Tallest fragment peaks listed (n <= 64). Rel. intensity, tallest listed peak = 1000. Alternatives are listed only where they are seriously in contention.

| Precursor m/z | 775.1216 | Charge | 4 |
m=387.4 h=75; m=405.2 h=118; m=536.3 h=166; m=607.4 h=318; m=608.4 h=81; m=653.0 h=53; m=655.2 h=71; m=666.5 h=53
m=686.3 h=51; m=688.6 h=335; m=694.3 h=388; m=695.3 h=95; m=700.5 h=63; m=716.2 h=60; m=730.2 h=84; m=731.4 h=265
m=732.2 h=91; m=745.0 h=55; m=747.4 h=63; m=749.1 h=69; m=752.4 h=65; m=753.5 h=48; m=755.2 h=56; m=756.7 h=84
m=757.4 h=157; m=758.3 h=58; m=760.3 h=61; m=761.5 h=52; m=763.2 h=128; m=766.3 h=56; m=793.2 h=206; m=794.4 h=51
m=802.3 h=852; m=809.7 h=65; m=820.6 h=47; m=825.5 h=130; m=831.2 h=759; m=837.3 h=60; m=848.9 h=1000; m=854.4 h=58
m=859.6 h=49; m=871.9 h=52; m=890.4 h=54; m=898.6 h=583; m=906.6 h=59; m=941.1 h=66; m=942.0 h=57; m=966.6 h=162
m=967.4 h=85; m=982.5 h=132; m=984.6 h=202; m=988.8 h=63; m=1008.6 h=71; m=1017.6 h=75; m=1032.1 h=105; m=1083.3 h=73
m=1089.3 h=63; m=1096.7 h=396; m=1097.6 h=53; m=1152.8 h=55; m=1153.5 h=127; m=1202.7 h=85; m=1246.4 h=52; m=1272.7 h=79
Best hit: LTNEDILNAVADM(+15.99)SVM(+15.99)DVVELVSAMEEK, probability 0.90
Modifications: oxidation on M13 and oxidation on M16
Calculated monoisotopic mass: 3096.4553 Da
Error: +0.7 ppm
Explained intensity: 40%
Bond coverage: 12 of 27
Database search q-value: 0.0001
Neutral mass: 3096.457 Da
Order taken from the database: L1-I6, L7-A9, V10-S14, M16-V18, E26-K28
Peak assignments:
* 405.2 = y3
* 536.3 = y4
* 607.4 = y5
* 694.3 = y6
* 686.3 = b6
* 984.6 = b9
* 752.4 = b14++
* 802.3 = b15++
* 982.5 = b18++
* 1032.1 = b19++
* 1096.7 = b20++
* 1153.5 = b21++
* 1202.7 = b22++
* 1017.6 = y9-H2O
* 966.6 = b9-H2O
* 793.2 = y7 or b15-H2O++
* 608.4 = y5 isotope
* 695.3 = y6 isotope
* 967.4 = b9-H2O isotope

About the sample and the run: Species in the dataset: Bathymodiolus thermophilus and Bathymodiolus azoricus. Conditions of this sample: material: gill tissue. The digestion used trypsin. Fragment masses are of low resolution, good to about 0.5 m/z.